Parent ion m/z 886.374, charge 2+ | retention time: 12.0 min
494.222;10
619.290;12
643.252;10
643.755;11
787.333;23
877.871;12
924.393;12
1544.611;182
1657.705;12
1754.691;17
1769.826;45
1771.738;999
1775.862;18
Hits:
- GGIPYMNDHPMHC(cam)SR (90%)
Modifications: carbamidomethylation on C13 | Calculated monoisotopic mass: 1770.7389 Da | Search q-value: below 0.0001 | From protein: Inositol-1-monophosphatase (Amuc_1242, B2URI2) | Position in protein: 129-143 | Taxon: Akkermansia muciniphila | Neutral mass: 1770.733 Da | Residues whose order the peaks leave open: P4-M6, N7-D8, P10-R15
Fragment annotation:
mz,ion
619.29,b6
787.33,y6
877.87,precursor-17^2+
924.39,y7
1544.61,y12
1657.71,y13
1771.74,precursor

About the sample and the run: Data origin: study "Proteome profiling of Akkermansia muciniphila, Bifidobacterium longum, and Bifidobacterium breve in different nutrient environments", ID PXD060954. Sample from Akkermansia muciniphila ATCC BAA-835. Conditions of this sample: strain: ATCC BAA-835; treatment: monoculture; medium: BHI base medium; material: cell pellet; time: 24 h. The enzyme used for digestion was trypsin. Instrument: timsTOF Pro.